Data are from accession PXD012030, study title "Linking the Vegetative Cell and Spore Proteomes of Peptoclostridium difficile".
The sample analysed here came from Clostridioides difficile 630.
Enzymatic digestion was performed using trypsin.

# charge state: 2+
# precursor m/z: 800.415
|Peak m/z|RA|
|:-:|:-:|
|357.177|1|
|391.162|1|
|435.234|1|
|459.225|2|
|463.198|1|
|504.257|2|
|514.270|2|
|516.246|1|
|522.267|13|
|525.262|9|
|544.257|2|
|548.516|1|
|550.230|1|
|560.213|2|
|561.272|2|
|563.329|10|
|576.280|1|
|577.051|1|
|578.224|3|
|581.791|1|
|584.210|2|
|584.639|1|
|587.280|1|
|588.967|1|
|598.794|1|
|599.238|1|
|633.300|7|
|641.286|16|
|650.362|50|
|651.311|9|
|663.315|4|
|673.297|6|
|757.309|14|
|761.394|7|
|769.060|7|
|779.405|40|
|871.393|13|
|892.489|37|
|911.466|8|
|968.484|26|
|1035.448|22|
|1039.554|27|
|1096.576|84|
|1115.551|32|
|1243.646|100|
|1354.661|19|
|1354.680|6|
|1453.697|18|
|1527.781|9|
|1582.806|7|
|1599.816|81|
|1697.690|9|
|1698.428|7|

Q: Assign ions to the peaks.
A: 563.33: y4; 650.36: y5; 779.41: y6; 892.49: y7; 1039.55: y8; 1096.58: y9; 1243.65: y10; 357.18: b3; 561.27: b5; 1453.70: b12; 761.39: y6-18; 1354.68: y11-18; 1599.82: p; 391.16: int. NEF; 504.26: int. SPYR

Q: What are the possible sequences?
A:
1) INEFGFIESPYRK (99%)

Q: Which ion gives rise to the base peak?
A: The ion at m/z 1243.646 is y10, corresponding to the last 10 residues (FGFIESPYRK), charge 1+.